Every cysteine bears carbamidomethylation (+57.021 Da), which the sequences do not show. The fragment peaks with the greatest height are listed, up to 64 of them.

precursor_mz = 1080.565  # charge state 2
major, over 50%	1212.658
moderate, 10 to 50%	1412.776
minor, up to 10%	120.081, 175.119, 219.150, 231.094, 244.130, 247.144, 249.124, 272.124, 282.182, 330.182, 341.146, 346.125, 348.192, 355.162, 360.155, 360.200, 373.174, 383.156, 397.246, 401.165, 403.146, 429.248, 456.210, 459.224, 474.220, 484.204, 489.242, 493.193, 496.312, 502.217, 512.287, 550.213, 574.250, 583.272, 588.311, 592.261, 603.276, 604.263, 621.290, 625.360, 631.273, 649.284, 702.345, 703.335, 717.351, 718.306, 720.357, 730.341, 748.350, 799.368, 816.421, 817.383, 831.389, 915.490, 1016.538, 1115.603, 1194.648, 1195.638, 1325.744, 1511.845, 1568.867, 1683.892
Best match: VFTEDGVSIPVTVVEVEANR
Estimated confidence: very high, 99%
Mods: none; Molecular formula: C95H154N24O33; Monoisotopic mass: 2159.1110 Da; Cleavages seen: 17 of 19; Protein match: Large ribosomal subunit protein uL3 (rplC, Q9KNY4); Measured neutral mass: 2159.115 Da; Stretches of unproven order: V1-F2, A18-N19
Ions assigned:
mz,ion
175.119,y1
360.200,y3
489.242,y4
588.311,y5
717.351,y6
816.421,y7
915.490,y8
1016.538,y9
1115.603,y10
1212.658,y11
1325.744,y12
1412.776,y13
1511.845,y14
1568.867,y15
1683.892,y16
247.144,b2
348.192,b3
592.261,b5
649.284,b6
748.350,b7
1194.648,y11-H2O
1195.638,y11-NH3
330.182,b3-H2O
459.224,b4-H2O
574.250,b5-H2O
631.273,b6-H2O
730.341,b7-H2O
219.150,a2
621.290,a6
720.357,a7
244.130,internal GVS
249.124,internal FT
272.124,internal DGV
346.125,internal TED
397.246,internal VSIP
401.165,internal EDGV
403.146,internal TEDG
493.193,internal FTED
496.312,internal PVTVV
625.360,internal PVTVVE
120.081,F immonium

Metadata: Sample origin: Vibrio cholerae O1 biovar El Tor str. N16961. Recorded for this sample: strain: N16961; material: membrane fraction; fraction: gel band 10. Digest: trypsin. The experiment used Orbitrap Fusion Lumos as its mass spectrometer.